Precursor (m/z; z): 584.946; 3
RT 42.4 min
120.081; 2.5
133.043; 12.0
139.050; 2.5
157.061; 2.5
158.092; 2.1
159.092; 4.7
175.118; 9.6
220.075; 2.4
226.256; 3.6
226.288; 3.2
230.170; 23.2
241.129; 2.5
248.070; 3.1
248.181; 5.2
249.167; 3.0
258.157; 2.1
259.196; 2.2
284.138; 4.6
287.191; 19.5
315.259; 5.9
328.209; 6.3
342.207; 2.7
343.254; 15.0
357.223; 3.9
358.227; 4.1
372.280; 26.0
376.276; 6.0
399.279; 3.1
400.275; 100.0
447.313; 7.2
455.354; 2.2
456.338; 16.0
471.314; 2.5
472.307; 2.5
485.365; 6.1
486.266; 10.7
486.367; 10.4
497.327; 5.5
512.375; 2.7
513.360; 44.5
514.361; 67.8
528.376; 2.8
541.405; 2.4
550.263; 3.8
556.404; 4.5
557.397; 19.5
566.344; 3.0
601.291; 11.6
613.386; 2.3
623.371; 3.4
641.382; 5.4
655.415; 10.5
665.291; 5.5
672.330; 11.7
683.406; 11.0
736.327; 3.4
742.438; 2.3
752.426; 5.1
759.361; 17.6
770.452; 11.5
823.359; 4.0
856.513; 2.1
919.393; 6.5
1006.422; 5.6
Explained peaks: immonium C(cam) at 133.04 | y1-NH3 at 158.09 | immonium W at 159.09 | y1 at 175.12 | tag ion at 230.17 | y2-CH4SO at 258.16 | a1 at 259.20 | b1 at 287.19 | y3-CH4SO at 357.22 | a2 at 372.28 | b2 at 400.28 | y4-CH4SO at 486.27 | b3 at 497.33 | y4 at 550.26 | y5-CH4SO at 601.29 | a4 at 655.42 | y5 at 665.29 | y6-CH4SO at 672.33 | b4 at 683.41 | y6 at 736.33 | b5-H2O at 752.43 | y7-CH4SO at 759.36 | y7 at 823.36 | y8-CH4SO at 919.39 | y9-CH4SO at 1006.42
Best hit: (tmt)-GLPWSC(cam)SADEVM(ox)R, confident
Formula: C71[13C]4H118N19[15N]O24S2
Calculated monoisotopic mass: 1751.8174 Da
Explained intensity: 52%
Backbone bonds with an ion: 9 of 12
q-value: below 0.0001
Measured neutral mass: 1751.816 Da
Order not shown by the fragments: S5-C6, E10-M12

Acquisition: Species of origin: Homo sapiens. Sample details: strain: SaOS-2; material: osteosarcoma cells; tmt mix: MST4 overexpression and empty vector control, three replicates each. Peptides were produced with trypsin as the protease. Instrument: Orbitrap Fusion; fragmentation: HCD.